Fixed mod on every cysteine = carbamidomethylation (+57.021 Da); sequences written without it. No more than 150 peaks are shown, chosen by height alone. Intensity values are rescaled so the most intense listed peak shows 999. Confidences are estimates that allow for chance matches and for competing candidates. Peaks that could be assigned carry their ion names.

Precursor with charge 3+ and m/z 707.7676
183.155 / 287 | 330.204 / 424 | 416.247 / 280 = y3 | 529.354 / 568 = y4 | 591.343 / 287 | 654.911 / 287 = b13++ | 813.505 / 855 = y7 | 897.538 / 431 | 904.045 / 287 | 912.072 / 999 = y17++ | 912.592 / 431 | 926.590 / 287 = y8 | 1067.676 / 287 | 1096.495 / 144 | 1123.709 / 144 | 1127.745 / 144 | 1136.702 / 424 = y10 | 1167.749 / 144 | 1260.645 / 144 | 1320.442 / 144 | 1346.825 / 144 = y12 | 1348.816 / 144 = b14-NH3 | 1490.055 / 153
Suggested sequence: GQLPPGPKPLPILGNLLQLR (90%)
PTMs: none; Error: -1.1 ppm; Bond coverage: 7 of 19; Measured neutral mass: 2120.281 Da; Residues whose order the peaks leave open: G1-L3, P4-K8, P9-L10, P11-I12, G14-L16, Q18-R20

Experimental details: Protease for the digest: trypsin.